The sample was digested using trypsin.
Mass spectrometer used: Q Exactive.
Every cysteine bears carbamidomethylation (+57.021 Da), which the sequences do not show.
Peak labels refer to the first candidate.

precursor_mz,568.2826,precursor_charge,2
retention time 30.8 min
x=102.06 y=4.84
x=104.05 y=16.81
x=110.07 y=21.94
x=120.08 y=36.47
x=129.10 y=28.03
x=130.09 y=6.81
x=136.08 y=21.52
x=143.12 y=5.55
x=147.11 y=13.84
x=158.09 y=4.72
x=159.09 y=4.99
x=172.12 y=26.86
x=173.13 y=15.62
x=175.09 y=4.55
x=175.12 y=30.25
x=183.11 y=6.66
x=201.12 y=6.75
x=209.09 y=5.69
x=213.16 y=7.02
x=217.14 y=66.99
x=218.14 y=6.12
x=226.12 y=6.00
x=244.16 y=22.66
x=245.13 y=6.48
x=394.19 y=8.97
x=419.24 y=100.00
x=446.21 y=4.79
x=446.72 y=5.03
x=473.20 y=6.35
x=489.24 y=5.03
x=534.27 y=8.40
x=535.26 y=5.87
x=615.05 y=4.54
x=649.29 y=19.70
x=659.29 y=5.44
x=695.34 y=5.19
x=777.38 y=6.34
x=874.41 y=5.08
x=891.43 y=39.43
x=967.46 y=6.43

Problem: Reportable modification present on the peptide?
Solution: Modifications to report: none.

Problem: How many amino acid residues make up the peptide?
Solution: It contains 9 residues.

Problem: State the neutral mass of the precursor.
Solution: 1134.551 Da. Working: subtract the proton mass 1.00728 from the m/z, then multiply by 2.

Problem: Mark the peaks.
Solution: 175.12 (y1); 419.24 (y3); 534.27 (y4); 649.29 (y5); 777.38 (y6); 891.43 (y7); 245.13 (b2); 158.09 (y1-NH3); 874.41 (y7-NH3); 217.14 (a2); 473.20 (NKDD internal); 104.05 (imm M); 120.08 (imm F); 218.14 (a2 isotope)

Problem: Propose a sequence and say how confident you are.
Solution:
* MINKDDPFR (99%)

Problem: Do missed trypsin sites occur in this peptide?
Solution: 1 in total, after K4.